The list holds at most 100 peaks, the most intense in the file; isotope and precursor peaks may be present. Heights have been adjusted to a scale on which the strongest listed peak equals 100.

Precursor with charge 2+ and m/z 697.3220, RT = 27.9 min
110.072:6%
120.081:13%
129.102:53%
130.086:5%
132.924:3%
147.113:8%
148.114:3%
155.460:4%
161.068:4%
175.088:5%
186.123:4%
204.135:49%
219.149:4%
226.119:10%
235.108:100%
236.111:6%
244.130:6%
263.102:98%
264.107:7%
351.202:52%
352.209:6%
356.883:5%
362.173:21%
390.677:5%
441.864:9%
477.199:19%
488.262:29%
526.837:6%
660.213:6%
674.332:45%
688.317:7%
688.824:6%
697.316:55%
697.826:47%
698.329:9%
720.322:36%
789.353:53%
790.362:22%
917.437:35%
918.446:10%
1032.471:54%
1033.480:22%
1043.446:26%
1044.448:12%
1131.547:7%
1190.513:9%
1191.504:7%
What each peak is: 147.113 -> y1 +K, 204.135 -> y2 +G, 351.202 -> y3 +F, 488.262 -> y4 +H, 674.332 -> y6 +GE, 789.353 -> y7 +D, 1032.471 -> y9 +DK, 1131.547 -> y10 +V, 263.102 -> b2 +DF, 362.173 -> b3 +V, 477.199 -> b4 +D, 720.322 -> b6 +KD, 1043.446 -> b9 +GEH, 1190.513 -> b10 +F, 129.102 -> y1-H2O, 130.086 -> y1-NH3, 186.123 -> y2-H2O, 235.108 -> a2, 688.317 -> parent-H2O^2, 244.130 -> int(DK), 110.072 -> imm(H), 120.081 -> imm(F), 236.111 -> a2 iso1, 264.107 -> b2 iso1, 352.209 -> y3 iso1, 688.824 -> parent-H2O^2 iso1, 790.362 -> y7 iso1, 1033.480 -> y9 iso1, 1044.448 -> b9 iso1
Match: DFVDKDGEHFGK
Est. probability: 0.99
Runners-up: none
Formula: C62H88N16O21 | Theoretical neutral mass: 1392.6310 Da | Error: -1.1 ppm | Cleavages seen: 9 of 11 | Source protein: HSPB1-associated protein 1 (HSPBAP1, Q96EW2) | Protein positions: 416-427 | Taxon: Homo sapiens | Neutral mass: 1392.629 Da

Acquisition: Sample species: Homo sapiens. enzyme=trypsin. The technique used to fragment the peptides was HCD.